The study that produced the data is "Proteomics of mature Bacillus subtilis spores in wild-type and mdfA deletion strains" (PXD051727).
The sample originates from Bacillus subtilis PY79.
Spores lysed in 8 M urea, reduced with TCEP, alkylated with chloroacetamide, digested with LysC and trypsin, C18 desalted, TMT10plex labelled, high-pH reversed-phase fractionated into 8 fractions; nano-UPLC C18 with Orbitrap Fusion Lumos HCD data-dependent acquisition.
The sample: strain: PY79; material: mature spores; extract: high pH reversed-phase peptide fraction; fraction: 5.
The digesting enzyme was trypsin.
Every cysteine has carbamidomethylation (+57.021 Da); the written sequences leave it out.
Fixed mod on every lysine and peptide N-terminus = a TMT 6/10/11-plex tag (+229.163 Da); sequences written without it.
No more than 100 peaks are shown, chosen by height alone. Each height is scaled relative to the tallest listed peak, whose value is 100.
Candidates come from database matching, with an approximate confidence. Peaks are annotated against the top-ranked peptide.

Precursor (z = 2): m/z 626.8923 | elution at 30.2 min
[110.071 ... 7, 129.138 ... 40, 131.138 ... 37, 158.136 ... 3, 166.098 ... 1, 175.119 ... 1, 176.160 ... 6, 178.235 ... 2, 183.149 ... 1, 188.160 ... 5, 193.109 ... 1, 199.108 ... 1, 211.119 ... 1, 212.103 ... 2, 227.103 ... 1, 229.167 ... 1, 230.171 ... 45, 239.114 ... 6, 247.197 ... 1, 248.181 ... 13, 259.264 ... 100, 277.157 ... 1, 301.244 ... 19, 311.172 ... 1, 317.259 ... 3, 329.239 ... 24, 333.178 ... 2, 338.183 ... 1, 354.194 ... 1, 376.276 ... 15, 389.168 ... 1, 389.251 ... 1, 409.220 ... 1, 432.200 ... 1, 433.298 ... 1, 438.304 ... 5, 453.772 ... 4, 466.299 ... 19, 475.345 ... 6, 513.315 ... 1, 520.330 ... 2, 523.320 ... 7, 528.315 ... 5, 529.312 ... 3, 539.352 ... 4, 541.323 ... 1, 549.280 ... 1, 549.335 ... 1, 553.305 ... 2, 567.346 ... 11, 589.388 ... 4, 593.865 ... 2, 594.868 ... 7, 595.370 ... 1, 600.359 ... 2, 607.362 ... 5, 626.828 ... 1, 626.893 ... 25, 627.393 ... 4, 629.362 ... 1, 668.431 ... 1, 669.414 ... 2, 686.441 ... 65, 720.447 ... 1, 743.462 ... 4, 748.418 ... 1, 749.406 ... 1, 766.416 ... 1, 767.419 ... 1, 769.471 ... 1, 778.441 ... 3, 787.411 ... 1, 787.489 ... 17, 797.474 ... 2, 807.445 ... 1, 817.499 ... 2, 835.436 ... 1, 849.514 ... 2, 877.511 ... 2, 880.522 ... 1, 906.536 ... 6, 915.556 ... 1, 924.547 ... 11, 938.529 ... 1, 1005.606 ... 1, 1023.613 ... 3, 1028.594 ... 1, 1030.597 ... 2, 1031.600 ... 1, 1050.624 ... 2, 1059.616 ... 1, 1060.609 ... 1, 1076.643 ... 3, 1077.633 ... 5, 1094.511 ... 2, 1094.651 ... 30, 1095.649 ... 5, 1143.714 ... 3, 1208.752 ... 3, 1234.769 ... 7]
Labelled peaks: 686.441: y4+, 230.171: whole tag, 129.138: tag reporter, 131.138: tag reporter, 626.893: precursor++, 329.239: b1+, 466.299: b2+, 301.244: a1+, 787.489: y5+, 376.276: y1+, 567.346: b3+, 924.547: y6+, 110.071: H immonium, 475.345: y2+, 239.114: int(HT), 906.536: y6-H2O+, 438.304: a2+, 539.352: a3+, 589.388: y3+, 627.393: precursor++ M+1, 453.772: y6-H2O++, 778.441: b5+, 877.511: b6+, 849.514: a6+, 669.414: y4-NH3+, 212.103: int(PN), 549.335: b3-H2O+, 311.172: int(PNV), 211.119: int(HT-CO), 769.471: y5-H2O+, 668.431: y4-H2O+, 199.108: int(TP)
Best candidate: VHTPNVK (prob. 0.99)
Calculated mass: 1251.7705 Da
Explained intensity: 58%
Bond coverage: 6 of 6
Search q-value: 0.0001
Protein: Proline--tRNA ligase (proS, O31755)
Protein positions: 255-261
Residues whose order the peaks leave open: none